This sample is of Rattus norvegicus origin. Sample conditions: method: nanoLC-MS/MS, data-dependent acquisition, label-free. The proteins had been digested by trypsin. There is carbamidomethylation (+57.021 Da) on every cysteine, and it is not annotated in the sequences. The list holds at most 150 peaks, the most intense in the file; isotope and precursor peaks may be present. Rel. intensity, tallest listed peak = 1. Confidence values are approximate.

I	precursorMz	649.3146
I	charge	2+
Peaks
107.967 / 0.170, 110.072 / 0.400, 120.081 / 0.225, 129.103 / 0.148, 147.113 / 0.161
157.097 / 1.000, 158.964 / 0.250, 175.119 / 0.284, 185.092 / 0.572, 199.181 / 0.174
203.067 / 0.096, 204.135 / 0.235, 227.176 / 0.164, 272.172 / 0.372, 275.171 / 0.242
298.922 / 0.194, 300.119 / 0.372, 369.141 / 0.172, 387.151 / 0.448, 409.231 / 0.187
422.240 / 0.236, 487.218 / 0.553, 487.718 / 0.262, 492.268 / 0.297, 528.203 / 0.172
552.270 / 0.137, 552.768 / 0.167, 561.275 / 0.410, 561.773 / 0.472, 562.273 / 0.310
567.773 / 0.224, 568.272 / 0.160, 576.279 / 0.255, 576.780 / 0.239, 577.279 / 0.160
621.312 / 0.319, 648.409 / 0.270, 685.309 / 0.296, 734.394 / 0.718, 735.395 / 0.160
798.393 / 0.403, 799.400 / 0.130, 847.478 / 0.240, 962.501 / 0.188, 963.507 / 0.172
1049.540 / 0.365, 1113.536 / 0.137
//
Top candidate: SPSDILEM(ox)HPR, almost certain
Formula: C54H88N16O19S; Monoisotopic mass: 1296.6132 Da; Precursor error: +1.1 ppm; Bonds covered: 7 of 10; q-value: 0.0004; Source protein: Selenoprotein I (Selenoi, B4F7D7); Measured neutral mass: 1296.615 Da
Marked peaks: 110.072: immonium H; 157.097: a2; 175.119: y1; 185.092: b2; 272.172: y2; 300.119: int(PSD); 369.141: b4-H2O; 387.151: b4; 409.231: y3; 492.268: y4-CH4SO; 621.312: y5-CH4SO; 685.309: y5; 734.394: y6-CH4SO; 735.395: y6-CH4SO iso1; 798.393: y6; 799.400: y6 iso1; 847.478: y7-CH4SO; 962.501: y8-CH4SO; 963.507: y8-CH4SO iso1; 1049.540: y9-CH4SO; 1113.536: y9